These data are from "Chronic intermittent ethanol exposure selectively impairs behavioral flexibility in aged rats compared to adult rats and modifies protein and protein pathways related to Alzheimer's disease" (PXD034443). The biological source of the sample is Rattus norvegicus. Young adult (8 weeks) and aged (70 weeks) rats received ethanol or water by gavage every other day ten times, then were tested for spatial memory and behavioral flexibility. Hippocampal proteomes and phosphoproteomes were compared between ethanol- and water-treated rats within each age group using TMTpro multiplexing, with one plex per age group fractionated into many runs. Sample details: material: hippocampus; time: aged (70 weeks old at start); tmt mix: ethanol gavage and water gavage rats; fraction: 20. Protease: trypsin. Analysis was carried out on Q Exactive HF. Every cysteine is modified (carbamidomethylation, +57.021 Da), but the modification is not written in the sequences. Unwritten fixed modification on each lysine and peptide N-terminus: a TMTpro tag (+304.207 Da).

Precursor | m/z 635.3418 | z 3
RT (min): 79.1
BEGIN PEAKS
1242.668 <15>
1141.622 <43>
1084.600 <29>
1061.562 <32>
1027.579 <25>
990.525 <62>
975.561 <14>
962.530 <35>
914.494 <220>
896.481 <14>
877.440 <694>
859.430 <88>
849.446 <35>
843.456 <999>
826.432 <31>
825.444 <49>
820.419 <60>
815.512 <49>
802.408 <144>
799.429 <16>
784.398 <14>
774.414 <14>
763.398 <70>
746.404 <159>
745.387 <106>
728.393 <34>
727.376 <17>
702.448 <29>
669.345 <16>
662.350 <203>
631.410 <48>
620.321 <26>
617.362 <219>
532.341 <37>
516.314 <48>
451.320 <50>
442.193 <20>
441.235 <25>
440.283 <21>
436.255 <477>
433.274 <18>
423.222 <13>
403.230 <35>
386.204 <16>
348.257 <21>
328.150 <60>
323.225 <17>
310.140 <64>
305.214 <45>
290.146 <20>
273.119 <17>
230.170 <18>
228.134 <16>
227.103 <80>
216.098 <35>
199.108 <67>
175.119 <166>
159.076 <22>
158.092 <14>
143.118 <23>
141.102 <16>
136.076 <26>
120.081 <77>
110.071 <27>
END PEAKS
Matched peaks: y1-NH3+ at 158.09, internal-TG at 159.08, y1+ at 175.12, internal-PE-CO at 199.11, internal-TGG at 216.10, internal-PE at 227.10, internal-GGL at 228.13, y2-NH3+ at 273.12, y2+ at 290.15, cleaved tag at 305.21, internal-PET-H2O at 310.14, internal-PET at 328.15, y3-NH3+ at 386.20, y3+ at 403.23, b1+ at 436.26, internal-PETL at 441.24, internal-PETGG at 442.19, y4+ at 516.31, y5+ at 617.36, b3+ at 662.35, internal-PETLLD at 669.35, y6-H2O+ at 728.39, b4-H2O+ at 745.39, y6+ at 746.40, b4+ at 763.40, b5-H2O+ at 802.41, b5+ at 820.42, y7-H2O+ at 825.44, y7-NH3+ at 826.43, y7+ at 843.46, a6+ at 849.45, b6-H2O+ at 859.43, b6+ at 877.44, y8-H2O+ at 896.48, y8+ at 914.49, a7+ at 962.53, b7+ at 990.53, y9+ at 1027.58, b8+ at 1061.56, y10+ at 1084.60, y11+ at 1141.62, y12+ at 1242.67
Peptide matches:
1. MPETGGLAPETLLDR: very high
Modified residues: only the fixed ones
Matched intensity: 89%
Bond coverage: 13 of 14
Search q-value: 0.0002